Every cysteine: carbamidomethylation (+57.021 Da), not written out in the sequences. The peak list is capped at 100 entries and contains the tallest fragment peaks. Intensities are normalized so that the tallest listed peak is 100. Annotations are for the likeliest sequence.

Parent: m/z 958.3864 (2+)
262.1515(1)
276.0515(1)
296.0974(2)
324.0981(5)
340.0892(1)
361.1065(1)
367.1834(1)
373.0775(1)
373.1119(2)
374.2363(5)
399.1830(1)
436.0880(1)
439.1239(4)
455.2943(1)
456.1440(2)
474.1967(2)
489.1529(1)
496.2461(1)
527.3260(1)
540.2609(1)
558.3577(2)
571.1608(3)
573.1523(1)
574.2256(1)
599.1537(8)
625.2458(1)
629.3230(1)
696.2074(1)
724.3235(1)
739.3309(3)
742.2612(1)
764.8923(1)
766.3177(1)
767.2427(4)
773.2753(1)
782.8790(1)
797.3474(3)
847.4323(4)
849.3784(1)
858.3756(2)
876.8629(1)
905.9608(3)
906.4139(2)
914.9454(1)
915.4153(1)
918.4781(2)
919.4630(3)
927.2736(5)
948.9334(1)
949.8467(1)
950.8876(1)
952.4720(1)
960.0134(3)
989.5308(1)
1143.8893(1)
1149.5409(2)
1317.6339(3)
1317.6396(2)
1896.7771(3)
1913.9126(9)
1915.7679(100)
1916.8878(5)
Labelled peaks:
b2: 324.0981
y3: 374.2363
b3: 439.1239
int. CEAL: 474.1967
int. CPAC: 489.1529
y5: 558.3577
a4: 571.1608
b4: 599.1537
b5: 696.2074
y13 2+: 739.3309
b6: 767.2427
y7: 847.4323
y15 2+: 876.8629
y8: 918.4781
b7: 927.2736
y10: 1149.5409
y12: 1317.6339
precursor: 1915.7679
Putative peptide: YCDCPACAACEALLNK (prob. 0.99)
Formula: C77H122N22O27S4
Measured neutral mass: 1914.758 Da
Stretches of unproven order: C10-E11, A12-L13, L14-K16

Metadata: Proteins were proteolysed with trypsin.